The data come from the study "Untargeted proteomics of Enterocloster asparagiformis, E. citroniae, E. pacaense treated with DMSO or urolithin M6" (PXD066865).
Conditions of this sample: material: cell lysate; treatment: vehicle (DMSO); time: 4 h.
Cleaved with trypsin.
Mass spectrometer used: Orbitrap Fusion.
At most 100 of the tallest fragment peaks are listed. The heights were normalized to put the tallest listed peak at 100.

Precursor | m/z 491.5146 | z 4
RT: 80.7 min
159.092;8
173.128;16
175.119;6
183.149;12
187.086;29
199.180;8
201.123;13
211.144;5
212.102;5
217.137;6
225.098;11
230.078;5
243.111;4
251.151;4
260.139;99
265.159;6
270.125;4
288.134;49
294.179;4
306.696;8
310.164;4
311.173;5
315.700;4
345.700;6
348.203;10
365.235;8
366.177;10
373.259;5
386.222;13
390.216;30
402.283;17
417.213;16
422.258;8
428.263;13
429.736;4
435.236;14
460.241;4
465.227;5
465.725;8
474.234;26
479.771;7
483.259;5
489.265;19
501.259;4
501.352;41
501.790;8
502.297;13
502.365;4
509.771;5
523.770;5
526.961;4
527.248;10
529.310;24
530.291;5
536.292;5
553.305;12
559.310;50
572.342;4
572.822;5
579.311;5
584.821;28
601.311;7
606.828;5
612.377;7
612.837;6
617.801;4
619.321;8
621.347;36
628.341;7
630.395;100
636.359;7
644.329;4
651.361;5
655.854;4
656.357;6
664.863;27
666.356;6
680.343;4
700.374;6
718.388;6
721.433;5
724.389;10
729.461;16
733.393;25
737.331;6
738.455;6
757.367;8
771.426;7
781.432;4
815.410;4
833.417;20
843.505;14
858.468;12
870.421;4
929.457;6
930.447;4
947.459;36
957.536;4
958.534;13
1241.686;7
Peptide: TWPLHSPSVDNVEVVRK, probability 0.99
Modified residues: none | Formula: C88H139N25O26 | Precursor error: -1.5 ppm | Intensity explained: 55% | Bond coverage: 13 of 16 | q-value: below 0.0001 | Order not fixed by the main ion series: T1-W2, V15-K17
Identified fragments: immonium W = 159.09, internal PL-CO = 183.15, internal PL = 211.14, internal HS = 225.10, internal DN = 230.08, internal LH = 251.15, a2 = 260.14, b2-H2O = 270.13, b2 = 288.13, y5-H2O^2+ = 306.70, y5^2+ = 315.70, internal PLH = 348.20, y6^2+ = 365.24, y3 = 402.28, y7^2+ = 422.26, internal PLHS = 435.24, y8^2+ = 479.77, y13^3+ = 489.27, y4 = 501.35, y14^3+ = 526.96, y9^2+ = 529.31, y15^3+ = 559.31, y10^2+ = 572.82, y11-NH3^2+ = 612.84, b11^2+ = 617.80, internal PLHSPS = 619.32, y11^2+ = 621.35, y5 = 630.40, y12-H2O^2+ = 655.85, y12-NH3^2+ = 656.36, y12^2+ = 664.86, y13-H2O^2+ = 724.39, y6 = 729.46, y13^2+ = 733.39, y7 = 843.51, y8 = 958.53, y11 = 1241.69